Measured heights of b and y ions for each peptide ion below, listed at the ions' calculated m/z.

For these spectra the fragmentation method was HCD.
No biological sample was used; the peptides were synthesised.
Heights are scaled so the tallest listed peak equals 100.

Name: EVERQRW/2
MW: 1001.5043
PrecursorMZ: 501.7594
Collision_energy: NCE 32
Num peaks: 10
205.097 16 y(1)
229.118 14 b(2)
323.183 37 y(4)++
361.198 9 y(2)
399.714 100 b(6)++
437.238 42 y(6)++
489.257 23 y(3)
514.262 11 b(4)
642.321 11 b(5)
873.469 11 y(6)

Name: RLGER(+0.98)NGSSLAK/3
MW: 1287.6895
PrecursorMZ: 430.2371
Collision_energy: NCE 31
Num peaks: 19
147.113 26 y(1)
218.150 16 y(2)
270.192 1 b(2)
307.174 6 b(5)++
327.214 2 b(3)
331.234 2 y(3)
364.196 100 b(6)++
392.707 2 b(7)++
417.227 1 y(8)++
418.266 1 y(4)
436.223 4 b(8)++
456.257 6 b(4)
479.739 46 b(9)++
505.298 1 y(5)
510.259 1 y(10)++
536.281 40 b(10)++
562.320 35 y(6)
566.801 1 y(11)++
571.799 31 b(11)++

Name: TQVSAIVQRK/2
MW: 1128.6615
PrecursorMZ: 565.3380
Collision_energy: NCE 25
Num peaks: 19
147.113 7 y(1)
230.114 100 b(2)
303.214 4 y(2)
329.182 32 b(3)
401.251 4 y(7)++
416.214 6 b(4)
431.272 10 y(3)
450.785 27 y(8)++
487.251 7 b(5)
492.285 5 b(9)++
514.814 11 y(9)++
530.341 23 y(4)
600.335 6 b(6)
643.425 19 y(5)
699.404 3 b(7)
714.462 20 y(6)
801.494 81 y(7)
900.562 81 y(8)
983.563 3 b(9)

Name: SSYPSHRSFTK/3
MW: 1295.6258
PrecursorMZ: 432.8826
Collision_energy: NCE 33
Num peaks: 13
147.113 12 y(1)
175.071 12 b(2)
248.160 8 y(2)
388.214 11 y(6)++
431.730 21 y(7)++
480.257 100 y(8)++
482.261 3 y(4)
561.788 16 y(9)++
605.304 2 y(10)++
638.362 6 y(5)
775.421 14 y(6)
862.453 29 y(7)
959.506 18 y(8)

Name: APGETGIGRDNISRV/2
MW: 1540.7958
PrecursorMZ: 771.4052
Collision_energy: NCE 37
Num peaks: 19
169.097 20 b(2)
226.119 20 b(3)
274.187 7 y(2)
355.161 27 b(4)
361.219 13 y(3)
456.209 7 b(5)
474.303 7 y(4)
543.804 7 y(10)++
588.346 80 y(5)
594.328 60 y(11)++
626.314 7 b(7)
687.360 20 y(13)++
703.373 20 y(6)
712.866 100 b(14)++
735.887 33 y(14)++
839.437 13 b(9)
954.464 60 b(10)
1068.507 13 b(11)
1268.623 7 b(13)

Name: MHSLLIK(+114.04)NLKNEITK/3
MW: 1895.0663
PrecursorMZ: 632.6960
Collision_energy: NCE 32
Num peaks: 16
147.113 26 y(1)
248.160 4 y(2)
269.107 100 b(2)
356.139 12 b(3)
469.223 14 b(4)
582.307 39 b(5)
601.349 17 y(9)++
657.891 13 y(10)++
695.391 18 b(6)
714.433 12 y(11)++
732.425 48 y(6)
770.975 6 y(12)++
814.491 30 y(13)++
883.020 13 y(14)++
1201.690 21 y(9)
1314.774 6 y(10)

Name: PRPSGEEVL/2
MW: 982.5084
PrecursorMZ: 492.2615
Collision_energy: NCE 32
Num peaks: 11
132.102 21 y(1)
231.170 6 y(2)
254.161 3 b(2)
312.659 3 b(6)++
377.180 6 b(7)++
426.714 3 b(8)++
438.246 3 b(4)
495.267 3 b(5)
624.310 19 b(6)
753.353 100 b(7)
852.421 26 b(8)

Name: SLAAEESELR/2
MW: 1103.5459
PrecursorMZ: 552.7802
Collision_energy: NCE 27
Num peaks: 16
175.119 4 y(1)
201.123 61 b(2)
272.160 36 b(3)
288.203 7 y(2)
343.198 8 b(4)
381.685 3 y(6)++
417.204 2 y(7)++
417.246 3 y(3)
452.722 7 y(8)++
472.240 2 b(5)
504.278 18 y(4)
509.264 2 y(9)++
633.320 29 y(5)
762.363 46 y(6)
833.400 57 y(7)
904.437 100 y(8)

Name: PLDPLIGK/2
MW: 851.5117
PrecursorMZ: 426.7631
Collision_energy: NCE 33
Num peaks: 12
147.113 20 y(1)
204.134 45 y(2)
211.144 53 b(2)
317.218 41 y(3)
326.171 100 b(3)
423.224 13 b(4)
430.302 8 y(4)
527.355 80 y(5)
536.308 17 b(5)
642.382 30 y(6)
649.392 2 b(6)
755.466 22 y(7)

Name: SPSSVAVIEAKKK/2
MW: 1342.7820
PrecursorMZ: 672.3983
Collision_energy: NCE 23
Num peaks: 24
147.113 35 y(1)
185.092 25 b(2)
272.124 17 b(3)
275.208 22 y(2)
359.156 14 b(4)
403.303 11 y(3)
458.225 33 b(5)
474.340 22 y(4)
529.262 31 b(6)
580.356 42 y(11)++
599.346 33 b(12)++
603.382 29 y(5)
628.330 26 b(7)
628.882 34 y(12)++
716.466 43 y(6)
741.414 19 b(8)
815.535 42 y(7)
870.457 18 b(9)
886.572 100 y(8)
985.640 20 y(9)
1069.589 15 b(11)
1072.672 13 y(10)
1159.704 27 y(11)
1197.684 19 b(12)

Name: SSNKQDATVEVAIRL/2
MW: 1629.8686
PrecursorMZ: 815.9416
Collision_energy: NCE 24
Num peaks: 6
728.910 33 y(13)++
750.394 33 b(14)++
900.551 33 y(8)
971.588 33 y(9)
1086.615 67 y(10)
1214.674 100 y(11)

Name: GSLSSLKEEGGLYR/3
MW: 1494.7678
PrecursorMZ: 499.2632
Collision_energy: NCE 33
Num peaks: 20
145.061 11 b(2)
175.119 8 y(1)
258.145 4 b(3)
338.182 11 y(2)
345.177 3 b(4)
451.266 3 y(3)
476.248 35 y(8)++
508.288 8 y(4)
532.790 15 y(9)++
545.293 6 b(6)
565.309 34 y(5)
576.306 31 y(10)++
619.822 100 y(11)++
676.364 22 y(12)++
694.352 30 y(6)
802.430 1 b(8)
823.394 57 y(7)
951.489 20 y(8)
1064.573 3 y(9)
1151.605 1 y(10)

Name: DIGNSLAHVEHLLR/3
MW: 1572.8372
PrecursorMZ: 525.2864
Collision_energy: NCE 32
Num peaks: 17
175.119 6 y(1)
229.118 10 b(2)
286.140 2 b(3)
288.203 2 y(2)
401.287 2 y(3)
452.262 12 y(7)++
487.780 8 y(8)++
538.346 5 y(4)
544.322 6 y(9)++
587.838 14 y(10)++
644.860 7 y(11)++
667.389 11 y(5)
673.370 100 y(12)++
766.457 10 y(6)
808.395 2 b(8)
903.516 11 y(7)
974.553 7 y(8)

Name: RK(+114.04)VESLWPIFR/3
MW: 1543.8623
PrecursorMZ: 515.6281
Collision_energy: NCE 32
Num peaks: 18
175.119 6 y(1)
266.666 17 y(4)++
322.187 7 y(2)
357.698 2 b(5)++
359.705 2 y(5)++
414.240 2 b(6)++
435.271 8 y(3)
498.315 2 b(3)
507.280 8 b(7)++
532.324 100 y(4)
555.806 1 b(8)++
627.357 6 b(4)
714.389 10 b(5)
718.404 18 y(5)
827.473 36 b(6)
831.488 2 y(6)
918.520 2 y(7)
1013.553 7 b(7)